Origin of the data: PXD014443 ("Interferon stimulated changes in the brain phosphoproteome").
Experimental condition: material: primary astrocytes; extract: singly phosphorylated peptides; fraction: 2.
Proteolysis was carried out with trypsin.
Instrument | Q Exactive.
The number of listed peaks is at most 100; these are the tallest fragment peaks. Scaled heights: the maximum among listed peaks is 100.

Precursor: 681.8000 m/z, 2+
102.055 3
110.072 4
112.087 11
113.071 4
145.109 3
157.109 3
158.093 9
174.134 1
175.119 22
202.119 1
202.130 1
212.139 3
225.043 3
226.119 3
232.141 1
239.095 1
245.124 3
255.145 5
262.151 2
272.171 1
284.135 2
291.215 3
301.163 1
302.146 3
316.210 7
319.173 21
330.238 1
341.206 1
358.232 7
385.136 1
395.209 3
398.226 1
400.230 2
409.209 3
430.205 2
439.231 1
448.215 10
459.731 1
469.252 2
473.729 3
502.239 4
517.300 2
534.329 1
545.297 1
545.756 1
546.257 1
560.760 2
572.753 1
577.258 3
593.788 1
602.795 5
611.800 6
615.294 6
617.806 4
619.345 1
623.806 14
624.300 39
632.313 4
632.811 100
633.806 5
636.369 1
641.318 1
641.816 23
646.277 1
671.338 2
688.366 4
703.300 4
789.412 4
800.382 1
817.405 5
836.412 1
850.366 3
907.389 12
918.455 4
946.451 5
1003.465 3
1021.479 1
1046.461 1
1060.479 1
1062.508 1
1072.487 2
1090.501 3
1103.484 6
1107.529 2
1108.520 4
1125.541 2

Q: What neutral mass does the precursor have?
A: Mass (neutral) 1361.585 Da, computed as (m/z − 1.00728) × 2.

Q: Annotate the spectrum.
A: y1 +R at 175.119, y2 +S at 262.151, y3 +G at 319.173, y4 +E at 448.215, y5 +E at 577.258, b1 +(+144.10)-G at 202.130, b2 +R at 358.232, b5 +GFG at 619.345, y1-18 at 157.109, y1-17 at 158.093, y2-17 at 245.124, y3-18 at 301.163, y3-17 at 302.146, y4-18 at 430.205, y6-98 at 646.277, y7-98 at 703.300, y8-98 at 850.366, y9-98 at 907.389, b2-17 at 341.206, b3-17 at 398.226, b4-17 at 545.297, b6-98 at 688.366, b7-98 at 817.405, b7-98(2+) at 409.209, b8-98 at 946.451, b8-98(2+) at 473.729, b9-98 at 1003.465, b9-98(2+) at 502.239, b10-98 at 1090.501, b10-98(2+) at 545.756, a1 at 174.134, a2 at 330.238, precursor-98(2+) at 632.811, Imm-E at 102.055, Imm-R-17 at 112.087, tag ion at 145.109, b10-98(2+) 13C at 546.257

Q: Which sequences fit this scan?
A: (+144.10)-GRGFGS(+79.97)EEGSR [0.99]

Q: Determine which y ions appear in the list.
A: y1, y2, y3, y4 and y5.

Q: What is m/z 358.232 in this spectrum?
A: The ion b2 gives the peak at m/z 358.232; it corresponds to the first 2 residues (GR), charge 1+.